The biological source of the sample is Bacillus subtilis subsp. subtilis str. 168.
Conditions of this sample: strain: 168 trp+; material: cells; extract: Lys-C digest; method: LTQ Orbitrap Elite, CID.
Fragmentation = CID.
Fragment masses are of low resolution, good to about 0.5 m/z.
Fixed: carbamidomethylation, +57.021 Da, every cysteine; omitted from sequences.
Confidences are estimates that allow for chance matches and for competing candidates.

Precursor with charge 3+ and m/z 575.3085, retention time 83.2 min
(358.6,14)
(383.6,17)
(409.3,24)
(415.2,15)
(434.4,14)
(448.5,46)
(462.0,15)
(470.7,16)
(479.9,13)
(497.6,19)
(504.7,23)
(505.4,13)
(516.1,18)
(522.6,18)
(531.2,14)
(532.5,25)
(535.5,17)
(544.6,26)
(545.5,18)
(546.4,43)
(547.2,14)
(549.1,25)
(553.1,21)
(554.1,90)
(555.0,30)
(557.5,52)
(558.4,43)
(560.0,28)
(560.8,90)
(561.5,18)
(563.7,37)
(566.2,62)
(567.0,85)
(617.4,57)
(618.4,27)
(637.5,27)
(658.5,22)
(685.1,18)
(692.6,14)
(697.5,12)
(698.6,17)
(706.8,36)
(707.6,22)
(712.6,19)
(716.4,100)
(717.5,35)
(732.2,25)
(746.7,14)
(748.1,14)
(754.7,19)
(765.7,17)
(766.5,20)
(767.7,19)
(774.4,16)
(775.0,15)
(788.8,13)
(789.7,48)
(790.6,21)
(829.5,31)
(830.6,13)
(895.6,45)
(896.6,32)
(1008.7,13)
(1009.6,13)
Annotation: y3 +FDK 409.3, y4 +H 546.4, y5 +A 617.4, y6 +V 716.4, y7 +I 829.5, y7++ 415.2, y8++ +E 479.9, y9++ +E 544.6, b6 637.5, b7 +E 766.5, b8 +E 895.6, b8++ 448.5, b9 +I 1008.7, b12++ +VAH 658.5, b13++ +F 732.2, b14++ +D 789.7, y5 iso1 618.4, y6 iso1 717.5, y7 iso1 830.6, b8 iso1 896.6
ID: APRQIAEEIVAHFDK (99%)
PTMs: none; Theoretical neutral mass: 1722.9053 Da; Precursor error: -1.0 ppm; Intensity explained: 37%; Backbone bonds with an ion: 9 of 14; Protein match: Arginine--tRNA ligase (argS, P46906); Protein's organism: Bacillus subtilis; Order taken from the database: A1-A6